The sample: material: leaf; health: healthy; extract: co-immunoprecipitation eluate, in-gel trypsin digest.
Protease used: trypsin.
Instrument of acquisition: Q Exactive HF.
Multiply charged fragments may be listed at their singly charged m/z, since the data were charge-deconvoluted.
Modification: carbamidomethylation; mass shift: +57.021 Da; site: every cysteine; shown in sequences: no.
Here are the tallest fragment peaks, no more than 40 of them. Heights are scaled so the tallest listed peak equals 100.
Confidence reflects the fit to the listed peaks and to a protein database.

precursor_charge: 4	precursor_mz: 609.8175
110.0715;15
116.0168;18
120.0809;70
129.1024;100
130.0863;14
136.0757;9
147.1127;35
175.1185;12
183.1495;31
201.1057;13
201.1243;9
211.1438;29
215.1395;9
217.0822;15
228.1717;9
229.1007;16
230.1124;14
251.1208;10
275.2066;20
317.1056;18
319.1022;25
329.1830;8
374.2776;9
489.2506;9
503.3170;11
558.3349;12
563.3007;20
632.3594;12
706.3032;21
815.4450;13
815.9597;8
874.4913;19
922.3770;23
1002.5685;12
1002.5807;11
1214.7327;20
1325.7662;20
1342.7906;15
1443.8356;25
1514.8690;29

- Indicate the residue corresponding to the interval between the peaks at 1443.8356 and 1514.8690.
  A gap of 71.0334 fits alanine (A), residue mass 71.0371.

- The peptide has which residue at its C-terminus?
  K, that is, lysine.

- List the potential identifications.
  LPMFGCTDATQVLKELEEVKK
Confidence: firm, 99%
Not ruled out: none

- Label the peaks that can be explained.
  m/z 120.0809: immonium F
m/z 129.1024: y1-H2O
m/z 130.0863: y1-NH3
m/z 147.1127: y1
m/z 183.1495: a2
m/z 201.1057: internal-PM-CO
m/z 211.1438: b2
m/z 217.0822: internal-TD
m/z 228.1717: internal-VK
m/z 229.1007: internal-PM
m/z 230.1124: internal-TQ
m/z 275.2066: y2
m/z 329.1830: internal-TQV
m/z 374.2776: y3
m/z 489.2506: b4
m/z 503.3170: y4
m/z 558.3349: y9 2+
m/z 632.3594: y5
m/z 706.3032: b6
m/z 874.4913: y7
m/z 922.3770: b8
m/z 1002.5807: y8
m/z 1214.7327: y10
m/z 1325.7662: y11-NH3
m/z 1342.7906: y11
m/z 1443.8356: y12
m/z 1514.8690: y13

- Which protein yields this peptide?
  Ribulose bisphosphate carboxylase small subunit, chloroplastic (LOC100840557, I1IIT7), residues 118 to 138 (not unique: other genes encoding it, 3).

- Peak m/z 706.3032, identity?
  The m/z 706.3032 peak is b6, meaning the first 6 residues (LPMFGC), charge 1+.